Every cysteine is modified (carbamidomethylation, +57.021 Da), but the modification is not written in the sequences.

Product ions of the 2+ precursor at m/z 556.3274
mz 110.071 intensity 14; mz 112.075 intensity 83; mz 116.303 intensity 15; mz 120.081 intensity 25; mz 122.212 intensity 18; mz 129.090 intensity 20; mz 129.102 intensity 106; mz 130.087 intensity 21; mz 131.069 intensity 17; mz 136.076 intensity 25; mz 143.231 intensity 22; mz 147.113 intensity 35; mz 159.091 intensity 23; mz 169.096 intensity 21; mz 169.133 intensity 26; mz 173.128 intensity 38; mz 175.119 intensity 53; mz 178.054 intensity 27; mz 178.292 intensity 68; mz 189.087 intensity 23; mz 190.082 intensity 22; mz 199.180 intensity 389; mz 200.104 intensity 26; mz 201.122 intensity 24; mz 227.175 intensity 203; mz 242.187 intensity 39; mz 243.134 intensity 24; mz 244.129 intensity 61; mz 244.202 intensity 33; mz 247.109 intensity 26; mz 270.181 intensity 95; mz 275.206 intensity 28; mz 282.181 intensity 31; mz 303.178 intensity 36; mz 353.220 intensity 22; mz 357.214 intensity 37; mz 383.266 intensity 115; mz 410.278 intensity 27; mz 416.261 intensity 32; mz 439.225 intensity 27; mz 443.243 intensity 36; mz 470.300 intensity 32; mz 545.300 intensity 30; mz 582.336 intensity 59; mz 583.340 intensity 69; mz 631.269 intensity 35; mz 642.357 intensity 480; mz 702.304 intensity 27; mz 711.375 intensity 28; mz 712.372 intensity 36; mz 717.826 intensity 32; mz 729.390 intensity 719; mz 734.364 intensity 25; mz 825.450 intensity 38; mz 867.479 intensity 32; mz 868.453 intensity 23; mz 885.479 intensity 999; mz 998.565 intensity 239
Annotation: {"y1 +R": 175.12, "y2 +Q": 303.18, "y3 +I": 416.26, "y4 +E": 545.30, "y5 +P": 642.36, "y6 +S": 729.39, "y7 +K[Formyl]": 885.48, "y7++": 443.24, "y8 +L": 998.57, "b2 +IL": 227.18, "b3 +K[Formyl]": 383.27, "b4 +S": 470.30, "y6-H2O": 711.38, "y7-NH3": 868.45, "a2": 199.18, "int LK[Formyl]-CO": 242.19, "int EI": 243.13, "int K[Formyl]S": 244.13, "int LK[Formyl]": 270.18, "int LK[Formyl]S": 357.21}
Candidate peptides:
* ILK[Formyl]SPEIQR	fairly high
Chemical formula: C49H86N14O15
Matched intensity: 75%
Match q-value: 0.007
From protein: Large ribosomal subunit protein uL4 (Rpl4, Q9D8E6)
Protein positions: 292-300
Species: Mus musculus
Order taken from the database: none

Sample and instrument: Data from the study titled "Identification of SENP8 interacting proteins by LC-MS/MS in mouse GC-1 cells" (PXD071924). This one is from Mus musculus. The proteins were cleaved with trypsin. Run on Orbitrap Fusion Lumos. The peak lists were processed by MaxQuant, which moves fragments of known charge to their 1+ m/z.